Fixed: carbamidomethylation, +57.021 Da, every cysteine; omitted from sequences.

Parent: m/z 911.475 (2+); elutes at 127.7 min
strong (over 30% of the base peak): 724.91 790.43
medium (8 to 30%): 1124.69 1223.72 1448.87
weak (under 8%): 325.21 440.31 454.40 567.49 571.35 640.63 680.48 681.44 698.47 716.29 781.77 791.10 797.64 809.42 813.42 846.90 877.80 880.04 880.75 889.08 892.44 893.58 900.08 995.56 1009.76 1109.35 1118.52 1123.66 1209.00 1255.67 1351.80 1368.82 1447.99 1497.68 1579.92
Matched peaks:
ion	m/z
y4	454.40
y5	567.49
y7	809.42
y8	880.75
y9	1009.76
y10	1124.69
y11	1223.72
y13	1448.87
y13^2	724.91
y14^2	790.43
b6	698.47
b7	813.42
b11	1255.67
b9-H2O	995.56
ID: LEMPQVDEAELLEGLK[Label:13C(6)15N(2)] 0.99
Share of listed intensity explained: 80%
Cleavages seen: 9 of 15
Protein: Probable branched-chain-amino-acid aminotransferase (ilvE, P63512)
Location: 101-116
Taxon: Staphylococcus aureus
Precursor neutral mass: 1820.935 Da
Order not shown by the fragments: L1-E2, P4-Q5, E10-L11, E13-K16

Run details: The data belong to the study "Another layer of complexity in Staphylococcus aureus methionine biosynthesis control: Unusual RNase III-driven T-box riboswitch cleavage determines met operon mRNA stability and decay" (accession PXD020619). organism=Staphylococcus aureus subsp. aureus str. Newman. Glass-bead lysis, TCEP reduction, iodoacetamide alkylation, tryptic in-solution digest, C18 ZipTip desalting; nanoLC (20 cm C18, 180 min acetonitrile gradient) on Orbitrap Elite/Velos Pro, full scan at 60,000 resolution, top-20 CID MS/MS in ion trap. The enzyme used for digestion was trypsin. The spectra were recorded with CID fragmentation. Expect fragment mass errors of up to 0.5 m/z.